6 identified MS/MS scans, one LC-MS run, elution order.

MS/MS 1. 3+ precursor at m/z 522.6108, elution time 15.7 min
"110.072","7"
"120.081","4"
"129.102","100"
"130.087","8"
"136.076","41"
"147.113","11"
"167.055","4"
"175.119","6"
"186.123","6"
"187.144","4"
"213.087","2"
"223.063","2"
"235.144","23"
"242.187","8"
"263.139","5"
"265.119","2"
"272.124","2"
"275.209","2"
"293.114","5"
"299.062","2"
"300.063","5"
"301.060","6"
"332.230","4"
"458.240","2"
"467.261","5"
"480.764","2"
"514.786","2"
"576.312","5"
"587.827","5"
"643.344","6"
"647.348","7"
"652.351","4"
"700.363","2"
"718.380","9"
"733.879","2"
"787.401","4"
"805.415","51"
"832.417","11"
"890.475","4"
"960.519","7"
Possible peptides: {"VYETLKDQQEGKK": "near certain"}
Intensity explained: 60%
Identified fragments:
"110.072","7" unassigned
"120.081","4" unassigned
"129.102","100" y1-H2O
"130.087","8" y1-NH3
"136.076","41" immonium Y
"147.113","11" y1
"167.055","4" unassigned
"175.119","6" unassigned
"186.123","6" unassigned
"187.144","4" unassigned
"213.087","2" unassigned
"223.063","2" unassigned
"235.144","23" a2
"242.187","8" unassigned
"263.139","5" b2
"265.119","2" unassigned
"272.124","2" unassigned
"275.209","2" y2
"293.114","5" unassigned
"299.062","2" unassigned
"300.063","5" unassigned
"301.060","6" unassigned
"332.230","4" y3
"458.240","2" unassigned
"467.261","5" unassigned
"480.764","2" y8++
"514.786","2" unassigned
"576.312","5" unassigned
"587.827","5" y10++
"643.344","6" y11-H2O++
"647.348","7" unassigned
"652.351","4" y11++
"700.363","2" y6-NH3
"718.380","9" unassigned
"733.879","2" y12++
"787.401","4" unassigned
"805.415","51" unassigned
"832.417","11" y7
"890.475","4" unassigned
"960.519","7" y8

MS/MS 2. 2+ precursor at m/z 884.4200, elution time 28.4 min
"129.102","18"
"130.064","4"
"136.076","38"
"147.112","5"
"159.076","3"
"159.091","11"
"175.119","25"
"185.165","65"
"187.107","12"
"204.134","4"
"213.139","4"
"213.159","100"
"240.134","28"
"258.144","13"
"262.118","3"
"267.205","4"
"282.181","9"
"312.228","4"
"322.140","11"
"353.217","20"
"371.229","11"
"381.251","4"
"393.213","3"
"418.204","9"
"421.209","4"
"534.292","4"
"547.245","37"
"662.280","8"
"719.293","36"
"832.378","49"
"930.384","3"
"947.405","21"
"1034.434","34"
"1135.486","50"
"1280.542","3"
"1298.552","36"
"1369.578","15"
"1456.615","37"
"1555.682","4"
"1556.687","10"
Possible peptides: {"VLVSAYTSDLGDENER": "near certain"}
Intensity explained: 86%
Identified fragments:
"129.102","18" unassigned
"130.064","4" unassigned
"136.076","38" immonium Y
"147.112","5" unassigned
"159.076","3" internal-SA
"159.091","11" unassigned
"175.119","25" y1
"185.165","65" a2
"187.107","12" internal-VS
"204.134","4" unassigned
"213.139","4" unassigned
"213.159","100" b2
"240.134","28" internal-VSA-H2O
"258.144","13" internal-VSA
"262.118","3" unassigned
"267.205","4" unassigned
"282.181","9" unassigned
"312.228","4" b3
"322.140","11" internal-SAY
"353.217","20" unassigned
"371.229","11" internal-LVSA
"381.251","4" b4-H2O
"393.213","3" unassigned
"418.204","9" y3
"421.209","4" internal-VSAY
"534.292","4" unassigned
"547.245","37" y4
"662.280","8" unassigned
"719.293","36" y6
"832.378","49" y7
"930.384","3" y8-NH3
"947.405","21" y8
"1034.434","34" y9
"1135.486","50" y10
"1280.542","3" y11-H2O
"1298.552","36" y11
"1369.578","15" y12
"1456.615","37" y13
"1555.682","4" y14
"1556.687","10" unassigned

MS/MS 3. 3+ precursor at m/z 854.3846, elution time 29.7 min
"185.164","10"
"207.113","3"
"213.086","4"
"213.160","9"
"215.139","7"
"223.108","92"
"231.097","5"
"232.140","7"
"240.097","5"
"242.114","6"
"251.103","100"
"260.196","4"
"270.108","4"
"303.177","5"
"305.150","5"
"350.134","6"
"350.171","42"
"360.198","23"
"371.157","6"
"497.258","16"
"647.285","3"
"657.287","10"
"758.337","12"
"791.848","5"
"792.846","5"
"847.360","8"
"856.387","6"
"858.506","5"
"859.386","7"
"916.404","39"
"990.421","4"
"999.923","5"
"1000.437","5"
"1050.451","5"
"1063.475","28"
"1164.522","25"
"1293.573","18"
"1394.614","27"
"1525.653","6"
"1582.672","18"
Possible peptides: {"SYVLTGTEQGMTETFGTTC[Carbamidomethyl]HGAGR": "near certain"}
Intensity explained: 89%
Identified fragments:
"185.164","10" internal-VL-CO
"207.113","3" unassigned
"213.086","4" internal-TE-H2O
"213.160","9" internal-VL
"215.139","7" internal-LT
"223.108","92" a2
"231.097","5" internal-TE
"232.140","7" y2
"240.097","5" unassigned
"242.114","6" unassigned
"251.103","100" b2
"260.196","4" unassigned
"270.108","4" unassigned
"303.177","5" y3
"305.150","5" unassigned
"350.134","6" unassigned
"350.171","42" b3
"360.198","23" y4
"371.157","6" y7-NH3++
"497.258","16" y5
"647.285","3" y12++
"657.287","10" y6
"758.337","12" y7
"791.848","5" y15++
"792.846","5" unassigned
"847.360","8" y16-NH3++
"856.387","6" unassigned
"858.506","5" unassigned
"859.386","7" y8
"916.404","39" y9
"990.421","4" y19-H2O++
"999.923","5" unassigned
"1000.437","5" unassigned
"1050.451","5" unassigned
"1063.475","28" y10
"1164.522","25" y11
"1293.573","18" y12
"1394.614","27" y13
"1525.653","6" y14
"1582.672","18" y15

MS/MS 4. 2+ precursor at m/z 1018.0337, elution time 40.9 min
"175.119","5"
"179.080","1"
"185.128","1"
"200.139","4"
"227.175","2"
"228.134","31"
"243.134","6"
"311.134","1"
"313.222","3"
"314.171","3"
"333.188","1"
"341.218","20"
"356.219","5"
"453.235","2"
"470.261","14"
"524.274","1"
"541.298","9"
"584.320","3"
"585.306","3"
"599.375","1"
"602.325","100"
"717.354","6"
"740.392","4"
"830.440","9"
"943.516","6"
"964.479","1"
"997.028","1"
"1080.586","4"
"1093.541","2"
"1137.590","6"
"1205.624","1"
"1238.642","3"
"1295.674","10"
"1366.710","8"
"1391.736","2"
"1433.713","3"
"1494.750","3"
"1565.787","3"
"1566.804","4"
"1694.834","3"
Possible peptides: {"[Carbamyl]-ALLEAQAGTGHIIDPATSAR": "near certain"}
Intensity explained: 93%
Identified fragments:
"175.119","5" y1
"179.080","1" unassigned
"185.128","1" unassigned
"200.139","4" a2
"227.175","2" internal-LL
"228.134","31" b2
"243.134","6" internal-LE
"311.134","1" unassigned
"313.222","3" a3
"314.171","3" internal-LEA
"333.188","1" y3
"341.218","20" b3
"356.219","5" internal-LLE
"453.235","2" unassigned
"470.261","14" b4
"524.274","1" unassigned
"541.298","9" b5
"584.320","3" y6-H2O
"585.306","3" y6-NH3
"599.375","1" unassigned
"602.325","100" y6
"717.354","6" y7
"740.392","4" b7
"830.440","9" y8
"943.516","6" y9
"964.479","1" unassigned
"997.028","1" unassigned
"1080.586","4" y10
"1093.541","2" unassigned
"1137.590","6" y11
"1205.624","1" b12
"1238.642","3" y12
"1295.674","10" y13
"1366.710","8" y14
"1391.736","2" unassigned
"1433.713","3" b14
"1494.750","3" y15
"1565.787","3" y16
"1566.804","4" unassigned
"1694.834","3" y17

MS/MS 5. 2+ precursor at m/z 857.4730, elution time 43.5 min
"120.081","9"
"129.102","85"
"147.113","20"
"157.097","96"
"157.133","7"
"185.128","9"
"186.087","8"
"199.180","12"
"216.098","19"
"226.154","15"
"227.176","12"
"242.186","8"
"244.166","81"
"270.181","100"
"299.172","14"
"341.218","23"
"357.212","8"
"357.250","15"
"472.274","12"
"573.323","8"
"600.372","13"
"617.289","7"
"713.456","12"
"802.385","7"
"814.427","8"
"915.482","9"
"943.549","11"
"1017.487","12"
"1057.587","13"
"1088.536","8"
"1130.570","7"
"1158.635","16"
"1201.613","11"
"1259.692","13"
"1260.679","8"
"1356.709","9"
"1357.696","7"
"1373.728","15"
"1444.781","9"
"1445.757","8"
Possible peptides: {"[Carbamyl]-ILANTTNTELKDLPK": "near certain"}
Intensity explained: 82%
Identified fragments:
"120.081","9" unassigned
"129.102","85" a1
"147.113","20" y1
"157.097","96" b1
"157.133","7" internal-LA-CO
"185.128","9" internal-LA
"186.087","8" internal-AN
"199.180","12" unassigned
"216.098","19" internal-NT
"226.154","15" y2-H2O
"227.176","12" unassigned
"242.186","8" a2
"244.166","81" y2
"270.181","100" b2
"299.172","14" internal-LAN
"341.218","23" b3
"357.212","8" internal-LKD
"357.250","15" y3
"472.274","12" y4
"573.323","8" unassigned
"600.372","13" y5
"617.289","7" unassigned
"713.456","12" y6
"802.385","7" unassigned
"814.427","8" unassigned
"915.482","9" unassigned
"943.549","11" y8
"1017.487","12" unassigned
"1057.587","13" y9
"1088.536","8" unassigned
"1130.570","7" unassigned
"1158.635","16" y10
"1201.613","11" unassigned
"1259.692","13" y11
"1260.679","8" unassigned
"1356.709","9" y12-NH3
"1357.696","7" b12
"1373.728","15" y12
"1444.781","9" unassigned
"1445.757","8" unassigned

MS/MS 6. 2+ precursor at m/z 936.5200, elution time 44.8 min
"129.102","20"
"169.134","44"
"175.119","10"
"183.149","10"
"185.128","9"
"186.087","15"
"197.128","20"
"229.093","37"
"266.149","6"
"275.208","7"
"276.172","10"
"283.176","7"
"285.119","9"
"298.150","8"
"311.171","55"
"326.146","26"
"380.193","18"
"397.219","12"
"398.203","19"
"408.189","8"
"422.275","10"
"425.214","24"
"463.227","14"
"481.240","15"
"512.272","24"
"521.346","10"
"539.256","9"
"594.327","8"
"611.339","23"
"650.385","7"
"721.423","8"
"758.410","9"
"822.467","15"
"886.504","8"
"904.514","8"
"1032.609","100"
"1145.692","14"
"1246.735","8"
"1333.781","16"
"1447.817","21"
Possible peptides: {"[Carbamyl]-ANPVNSTIPITAEVFKK": "near certain"}
Intensity explained: 79%
Identified fragments:
"129.102","20" y1-H2O
"169.134","44" internal-PV-CO
"175.119","10" unassigned
"183.149","10" unassigned
"185.128","9" unassigned
"186.087","15" unassigned
"197.128","20" internal-PV
"229.093","37" b2
"266.149","6" unassigned
"275.208","7" y2
"276.172","10" internal-FK
"283.176","7" unassigned
"285.119","9" unassigned
"298.150","8" a3
"311.171","55" internal-NPV
"326.146","26" b3
"380.193","18" unassigned
"397.219","12" a4
"398.203","19" internal-PVNS
"408.189","8" b4-NH3
"422.275","10" y3
"425.214","24" b4
"463.227","14" unassigned
"481.240","15" unassigned
"512.272","24" internal-PITAE
"521.346","10" y4
"539.256","9" b5
"594.327","8" unassigned
"611.339","23" internal-PITAEV
"650.385","7" y5
"721.423","8" y6
"758.410","9" unassigned
"822.467","15" y7
"886.504","8" unassigned
"904.514","8" unassigned
"1032.609","100" y9
"1145.692","14" y10
"1246.735","8" y11
"1333.781","16" y12
"1447.817","21" y13

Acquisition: Material from Homo sapiens was analysed. Conditions of this sample: material: lung tissue; clinical group: lung squamous cell carcinoma tumor; method: label-free LC-MS/MS, Q Exactive, basic reversed-phase fractionation; fraction: bRPLC fraction 06. Ions fragmented via HCD.